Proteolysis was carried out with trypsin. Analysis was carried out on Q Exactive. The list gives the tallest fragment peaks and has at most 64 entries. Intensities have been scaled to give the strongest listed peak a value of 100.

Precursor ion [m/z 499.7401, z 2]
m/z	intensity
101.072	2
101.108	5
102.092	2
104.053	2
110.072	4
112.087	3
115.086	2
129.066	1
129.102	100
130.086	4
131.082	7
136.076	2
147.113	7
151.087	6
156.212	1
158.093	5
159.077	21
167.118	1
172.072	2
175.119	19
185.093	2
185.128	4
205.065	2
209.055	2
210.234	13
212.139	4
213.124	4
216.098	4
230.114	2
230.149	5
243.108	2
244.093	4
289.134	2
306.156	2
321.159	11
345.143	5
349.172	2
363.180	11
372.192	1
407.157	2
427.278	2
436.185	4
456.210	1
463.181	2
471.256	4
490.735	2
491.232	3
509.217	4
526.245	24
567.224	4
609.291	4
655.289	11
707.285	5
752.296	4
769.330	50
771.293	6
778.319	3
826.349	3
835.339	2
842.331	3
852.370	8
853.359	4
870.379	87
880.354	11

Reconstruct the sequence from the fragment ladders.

The neutral mass calculated from the precursor m/z 499.7401 and charge 2+ is 997.466 Da.

y series, read from the C-terminus, starting from water plus a proton (19.018):
y1 175.119: +156.101 = R
y2 306.156: +131.037 = M
y3 363.180: +57.024 = G
y4 526.245: +163.065 = Y
y5 655.289: +129.044 = E
y6 769.330: +114.041 = N
y7 870.379: +101.049 = T
From the final y ion to the whole peptide (MH+): 128.09 = K

The spectrum is assigned to KTNEYGMR, calculated mass 997.465 Da.

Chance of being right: 99%
Peak assignments: y1 175.12; y2 306.16; y3 363.18; y4 526.25; y5 655.29; y6 769.33; y7 870.38; b2 230.15; y1-NH3 158.09; y2-NH3 289.13; y4-NH3 509.22; y6-NH3 752.30; y7-H2O 852.37; y7-NH3 853.36; b2-H2O 212.14; b2-NH3 213.12; b4-NH3 456.21; a1 101.11; prec-H2O++ 490.74; prec-NH3++ 491.23; TN internal 216.10; NE internal 244.09; TNE internal 345.14; NEY internal 407.16; M immonium 104.05; R-NH3 immonium 112.09; Y immonium 136.08